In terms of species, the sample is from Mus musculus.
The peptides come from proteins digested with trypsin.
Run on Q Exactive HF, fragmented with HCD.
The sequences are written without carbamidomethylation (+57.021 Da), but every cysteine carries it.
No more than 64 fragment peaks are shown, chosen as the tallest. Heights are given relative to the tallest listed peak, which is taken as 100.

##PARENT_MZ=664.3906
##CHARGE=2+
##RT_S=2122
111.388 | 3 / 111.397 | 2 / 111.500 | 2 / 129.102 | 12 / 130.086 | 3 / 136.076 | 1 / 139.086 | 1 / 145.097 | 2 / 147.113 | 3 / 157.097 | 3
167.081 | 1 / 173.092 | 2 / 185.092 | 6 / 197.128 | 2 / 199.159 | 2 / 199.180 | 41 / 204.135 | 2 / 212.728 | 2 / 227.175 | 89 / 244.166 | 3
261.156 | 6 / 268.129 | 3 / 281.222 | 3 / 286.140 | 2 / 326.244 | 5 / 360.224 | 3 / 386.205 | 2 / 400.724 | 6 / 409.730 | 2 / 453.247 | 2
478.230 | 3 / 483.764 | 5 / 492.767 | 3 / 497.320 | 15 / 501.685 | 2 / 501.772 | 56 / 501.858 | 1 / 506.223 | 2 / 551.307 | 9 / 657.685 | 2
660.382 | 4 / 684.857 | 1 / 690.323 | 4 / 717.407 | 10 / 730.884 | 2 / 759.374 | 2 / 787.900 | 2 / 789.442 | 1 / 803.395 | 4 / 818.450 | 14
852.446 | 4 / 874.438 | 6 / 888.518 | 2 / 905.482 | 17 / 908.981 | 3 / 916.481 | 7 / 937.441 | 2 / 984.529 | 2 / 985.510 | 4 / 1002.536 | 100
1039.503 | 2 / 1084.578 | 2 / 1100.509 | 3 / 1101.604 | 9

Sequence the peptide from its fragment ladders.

The precursor ion at m/z 664.3906 carries charge 2+, so its neutral mass is 1326.767 Da.

y ions, from the C-terminus, starting at water plus a proton (19.018):
y1 147.113: +128.095 = K
y2 244.166: +97.053 = P
y4 497.320: +253.154 = possibly P + R
y5 660.382: +163.062 = Y
y6 717.407: +57.025 = G
y7 818.450: +101.043 = T
y8 905.482: +87.032 = S
y9 1002.536: +97.054 = P
y10 1101.604: +99.068 = V
Final y -> MH+: 226.17 = possibly L/I + L/I

b ions, from the N-terminus, starting at a proton (1.007):
b2 227.175: +226.168 = possibly L/I + L/I
b3 326.244: +99.069 = V

Sequence with mass gaps: (226.168 Da)VPSTGY(253.154 Da)PK.

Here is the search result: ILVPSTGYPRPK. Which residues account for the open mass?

IL weighs 226.168, for the gap of 226.168.
PR weighs 253.154, for the gap of 253.154.
The peptide's calculated mass is 1326.766 Da.

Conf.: 99%
Labelled peaks: 1002.536: y9, 227.175: b2, 501.772: y9++, 199.180: a2, 905.482: y8, 497.320: y4, 818.450: y7, 129.102: y1-H2O, 717.407: y6, 1101.604: y10, 551.307: y10++, 185.092: int(PS), 400.724: y7-H2O++, 326.244: b3, 985.510: y9-NH3, 660.382: y5, 157.097: int(PS-CO), 268.129: int(PST-H2O), 492.767: y9-H2O++, 244.166: y2, 130.086: y1-NH3, 147.113: y1, 409.730: y7++, 197.128: int(VP), 506.223: int(PSTGY), 453.247: y8++, 1084.578: y10-NH3, 984.529: y9-H2O, 286.140: int(PST), 167.081: int(PS-H2O), 136.076: imm. Y